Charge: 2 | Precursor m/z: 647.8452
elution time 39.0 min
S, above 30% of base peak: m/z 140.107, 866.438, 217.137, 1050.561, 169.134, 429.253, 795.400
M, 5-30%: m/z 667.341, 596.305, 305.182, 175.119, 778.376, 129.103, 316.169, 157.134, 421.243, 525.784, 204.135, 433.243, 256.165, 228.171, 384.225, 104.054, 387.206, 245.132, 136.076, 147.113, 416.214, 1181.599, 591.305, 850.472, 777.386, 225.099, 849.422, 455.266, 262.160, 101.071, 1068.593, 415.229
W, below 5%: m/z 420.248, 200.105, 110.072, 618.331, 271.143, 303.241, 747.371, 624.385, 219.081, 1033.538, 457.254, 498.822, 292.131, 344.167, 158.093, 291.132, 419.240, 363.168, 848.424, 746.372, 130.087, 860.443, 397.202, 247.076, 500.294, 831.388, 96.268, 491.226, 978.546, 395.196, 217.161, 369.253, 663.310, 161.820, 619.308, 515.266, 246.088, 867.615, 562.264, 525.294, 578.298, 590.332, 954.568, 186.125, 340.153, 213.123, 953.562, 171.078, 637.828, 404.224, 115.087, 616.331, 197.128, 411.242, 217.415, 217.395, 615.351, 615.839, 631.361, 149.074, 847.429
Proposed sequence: IMK[Propionyl]AQAYQTGK 90%
Mods: propionylation on K3
Molecular formula: C57H95N15O17S
Theoretical neutral mass: 1293.6751 Da
Error: +0.6 ppm
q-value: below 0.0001
Measured neutral mass: 1293.676 Da
Residues whose order the peaks leave open: none
Ion assignments:
101.07 → Imm-Q
104.05 → Imm-M
129.10 → y1-H2O
130.09 → y1-NH3
136.08 → Imm-Y
147.11 → y1
186.13 → y2-H2O
200.11 → int. AQ
204.14 → y2
217.14 → a2
228.17 → int. K[Propionyl]A-CO
245.13 → b2
256.17 → int. K[Propionyl]A
271.14 → int. AQA
292.13 → int. YQ
305.18 → y3
316.17 → int. MK[Propionyl]
363.17 → int. QAY
384.23 → int. K[Propionyl]AQ
387.21 → int. MK[Propionyl]A
411.24 → b3-H2O
415.23 → y4-H2O
416.21 → y4-NH3
429.25 → b3
433.24 → y4
491.23 → int. QAYQ
500.29 → b4
515.27 → int. MK[Propionyl]AQ
525.78 → y9^2
578.30 → y5-H2O
591.31 → y10^2
596.31 → y5
667.34 → y6
777.39 → y7-H2O
778.38 → y7-NH3
795.40 → y7
848.42 → y8-H2O
866.44 → y8
1033.54 → y9-NH3
1050.56 → y9
1181.60 → y10

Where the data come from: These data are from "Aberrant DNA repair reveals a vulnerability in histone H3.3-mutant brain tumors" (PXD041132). The sample was taken from Homo sapiens. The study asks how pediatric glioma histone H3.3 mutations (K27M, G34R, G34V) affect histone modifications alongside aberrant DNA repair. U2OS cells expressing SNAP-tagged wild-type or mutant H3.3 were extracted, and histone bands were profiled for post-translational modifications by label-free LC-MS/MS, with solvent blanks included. Sample conditions: strain: U2OS; material: cells (histone gel bands from total extract). Proteins were cut into peptides with trypsin. Fragmentation by HCD; spectra measured on Q Exactive HF.